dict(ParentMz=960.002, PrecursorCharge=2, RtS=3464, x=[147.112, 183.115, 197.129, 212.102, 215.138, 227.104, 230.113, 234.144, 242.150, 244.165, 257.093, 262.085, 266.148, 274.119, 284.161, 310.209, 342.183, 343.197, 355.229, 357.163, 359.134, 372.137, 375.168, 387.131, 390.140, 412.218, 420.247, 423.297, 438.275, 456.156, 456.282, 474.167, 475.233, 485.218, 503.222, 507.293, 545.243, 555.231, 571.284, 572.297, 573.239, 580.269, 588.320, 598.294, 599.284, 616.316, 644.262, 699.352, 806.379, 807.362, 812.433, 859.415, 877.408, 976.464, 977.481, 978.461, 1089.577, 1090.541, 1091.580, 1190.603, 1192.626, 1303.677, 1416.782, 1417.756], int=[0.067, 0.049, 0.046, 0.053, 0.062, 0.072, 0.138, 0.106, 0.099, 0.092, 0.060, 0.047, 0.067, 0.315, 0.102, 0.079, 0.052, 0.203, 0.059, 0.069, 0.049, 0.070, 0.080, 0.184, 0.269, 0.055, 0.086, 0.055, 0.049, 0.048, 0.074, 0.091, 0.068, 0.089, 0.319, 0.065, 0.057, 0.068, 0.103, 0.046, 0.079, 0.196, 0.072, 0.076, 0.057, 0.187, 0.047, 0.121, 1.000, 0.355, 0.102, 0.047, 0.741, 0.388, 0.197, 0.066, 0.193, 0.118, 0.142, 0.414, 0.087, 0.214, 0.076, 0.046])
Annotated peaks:
147.11,y1+ +K
234.14,y2+ +S
420.25,y4+ +SV
580.27,y5+ +C(cam)
806.38,y7+ +PE
877.41,y8+ +A
976.46,y9+ +V
1089.58,y10+ +L
1190.60,y11+ +T
1303.68,y12+ +L
1416.78,y13+ +L
274.12,b2+ +IC(cam)
375.17,b3+ +T
503.22,b4+ +Q
616.32,b5+ +L
357.16,b3-H2O+
485.22,b4-H2O+
598.29,b5-H2O+
599.28,b5-NH3+
812.43,b7-H2O+
475.23,a4+
197.13,internal-LT-H2O
212.10,internal-TQ-H2O
215.14,internal-LT
227.10,internal-PE
230.11,internal-TQ
242.15,internal-QL
262.09,internal-C(cam)T
343.20,internal-TQL
387.13,internal-PEC(cam)
390.14,internal-C(cam)TQ
456.28,internal-TQLL
Proposed sequence: IC(cam)TQLLTLVAPEC(cam)SVSK
ID confidence: 0.99
Modifications: carbamidomethylation on C2 and carbamidomethylation on C13
Molecular formula: C82H143N21O27S2
Monoisotopic mass: 1917.9904 Da
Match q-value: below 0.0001
Protein's organism: Homo sapiens
Neutral mass: 1917.989 Da

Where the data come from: The sample analysed here came from Homo sapiens. Sample conditions: material: spermatozoa; clinical group: healthy normozoospermic fertile. Protease: trypsin. These spectra were measured on Q Exactive HF.